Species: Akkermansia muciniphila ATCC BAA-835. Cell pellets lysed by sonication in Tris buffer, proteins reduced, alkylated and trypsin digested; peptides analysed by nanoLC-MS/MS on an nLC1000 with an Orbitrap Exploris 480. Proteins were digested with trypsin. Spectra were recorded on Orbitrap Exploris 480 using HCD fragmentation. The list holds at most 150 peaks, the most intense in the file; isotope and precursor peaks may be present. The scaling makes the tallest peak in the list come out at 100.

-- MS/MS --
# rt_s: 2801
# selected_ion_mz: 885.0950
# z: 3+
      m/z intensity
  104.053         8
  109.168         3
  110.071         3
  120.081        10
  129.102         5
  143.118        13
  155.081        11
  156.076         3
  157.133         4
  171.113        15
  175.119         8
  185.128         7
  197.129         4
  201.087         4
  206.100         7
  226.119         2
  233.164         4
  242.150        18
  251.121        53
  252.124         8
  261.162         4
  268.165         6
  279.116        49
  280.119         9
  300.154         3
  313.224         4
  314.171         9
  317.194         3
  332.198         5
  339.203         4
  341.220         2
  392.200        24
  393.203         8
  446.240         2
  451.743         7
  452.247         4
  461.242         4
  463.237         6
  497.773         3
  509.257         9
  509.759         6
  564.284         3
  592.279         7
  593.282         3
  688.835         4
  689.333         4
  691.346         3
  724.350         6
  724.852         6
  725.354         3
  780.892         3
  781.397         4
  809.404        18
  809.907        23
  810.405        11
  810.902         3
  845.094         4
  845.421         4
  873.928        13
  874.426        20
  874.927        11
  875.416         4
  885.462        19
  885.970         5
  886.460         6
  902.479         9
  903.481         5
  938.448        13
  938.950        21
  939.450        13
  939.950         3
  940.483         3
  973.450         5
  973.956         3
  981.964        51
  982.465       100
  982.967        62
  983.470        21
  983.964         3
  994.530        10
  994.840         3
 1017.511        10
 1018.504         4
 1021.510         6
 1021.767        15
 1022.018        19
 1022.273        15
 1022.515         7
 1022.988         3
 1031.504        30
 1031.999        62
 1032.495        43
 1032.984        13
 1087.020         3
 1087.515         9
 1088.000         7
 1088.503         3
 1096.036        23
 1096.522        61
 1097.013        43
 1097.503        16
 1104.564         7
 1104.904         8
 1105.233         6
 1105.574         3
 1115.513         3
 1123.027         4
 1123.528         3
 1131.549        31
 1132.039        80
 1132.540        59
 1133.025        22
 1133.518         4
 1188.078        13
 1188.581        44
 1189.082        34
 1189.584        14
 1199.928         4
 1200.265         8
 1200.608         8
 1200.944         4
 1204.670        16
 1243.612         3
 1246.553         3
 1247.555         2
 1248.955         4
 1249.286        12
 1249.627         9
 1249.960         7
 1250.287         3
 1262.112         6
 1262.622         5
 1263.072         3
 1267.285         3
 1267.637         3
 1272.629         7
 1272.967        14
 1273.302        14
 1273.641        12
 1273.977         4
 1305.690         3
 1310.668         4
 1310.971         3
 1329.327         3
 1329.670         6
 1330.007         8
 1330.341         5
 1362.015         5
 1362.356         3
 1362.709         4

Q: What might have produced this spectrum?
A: {"MFLAEVSEEGLALMDDQTAREAAR": "99%"}

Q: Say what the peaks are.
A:
m/z 104.053: M immonium
m/z 120.081: F immonium
m/z 143.118: int GL-CO
m/z 157.133: int LA-CO
m/z 171.113: int GL
m/z 175.119: y1
m/z 185.128: int LA
m/z 201.087: int AE
m/z 233.164: int FL-CO
m/z 242.150: int GLA
m/z 251.121: a2
m/z 252.124: a2 isotope
m/z 261.162: int FL
m/z 279.116: b2
m/z 280.119: b2 isotope
m/z 300.154: int AEV
m/z 314.171: int LAE
m/z 317.194: y3
m/z 332.198: int FLA
m/z 392.200: b3
m/z 393.203: b3 isotope
m/z 446.240: y4
m/z 451.743: y8++
m/z 452.247: y8++ isotope
m/z 461.242: int FLAE
m/z 463.237: b4
m/z 509.257: y9++
m/z 509.759: y9++ isotope
m/z 564.284: a5
m/z 592.279: b5
m/z 593.282: b5 isotope
m/z 688.835: y12++
m/z 689.333: y12++ isotope
m/z 691.346: b6
m/z 724.350: y13++
m/z 724.852: y13++ isotope
m/z 725.354: y13++ 2nd isotope
m/z 780.892: y14++
m/z 781.397: y14++ isotope
m/z 809.404: y15++
m/z 809.907: y15++ isotope
m/z 810.405: y15++ 2nd isotope
m/z 810.902: y15++ 3rd isotope
m/z 873.928: y16++
m/z 874.426: y16++ isotope
m/z 874.927: y16++ 2nd isotope
m/z 902.479: y8
m/z 903.481: y8 isotope
m/z 938.448: y17++
m/z 938.950: y17++ isotope
m/z 939.450: y17++ 2nd isotope
m/z 939.950: y17++ 3rd isotope
m/z 973.450: y18-NH3++
m/z 973.956: y18-NH3++ isotope
m/z 981.964: y18++
m/z 982.465: y18++ isotope
m/z 982.967: y18++ 2nd isotope
m/z 983.470: y18++ 3rd isotope
m/z 1017.511: y9
m/z 1022.988: y19-NH3++
m/z 1031.504: y19++
m/z 1031.999: y19++ isotope
m/z 1032.495: y19++ 2nd isotope
m/z 1087.020: y20-H2O++
m/z 1087.515: y20-NH3++
m/z 1115.513: y10-NH3
m/z 1123.027: y21-NH3++
m/z 1123.528: y21-NH3++ isotope
m/z 1188.078: y22++
m/z 1246.553: y11-NH3
m/z 1247.555: y11-NH3 isotope